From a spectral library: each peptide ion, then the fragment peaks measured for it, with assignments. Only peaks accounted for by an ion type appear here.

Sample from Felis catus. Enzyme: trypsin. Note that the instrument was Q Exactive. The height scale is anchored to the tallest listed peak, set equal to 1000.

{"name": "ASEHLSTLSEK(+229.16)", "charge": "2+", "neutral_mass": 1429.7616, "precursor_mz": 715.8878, "ms2": [[102.0554,63,"imm(E)"],[110.0717,1000,"imm(H)"],[223.1555,165,"internal-HL-CO"],[230.1705,439,"tag ion"],[239.1132,55,"internal-EH-CO"],[249.0987,137,"internal-EH-H2O"],[251.1502,168,"internal-HL"],[267.1088,225,"internal-EH"],[336.1297,23,"internal-SEH-H2O"],[354.1406,86,"internal-SEH"],[376.2762,304,"y1"],[380.1920,59,"internal-EHL"],[397.1835,291,"a4"],[407.1700,108,"b4-H2O"],[425.1782,429,"b4"],[505.3183,119,"y2"],[510.2658,213,"a5"],[538.2602,221,"b5"],[572.3299,82,"y8(2+)"],[592.3500,418,"y3"],[625.2913,23,"b6"],[705.4350,205,"y4"],[806.4818,240,"y5"],[875.5007,56,"y6-H2O"],[893.5157,629,"y6"],[1006.6050,230,"y7"]]}
Probability: 99%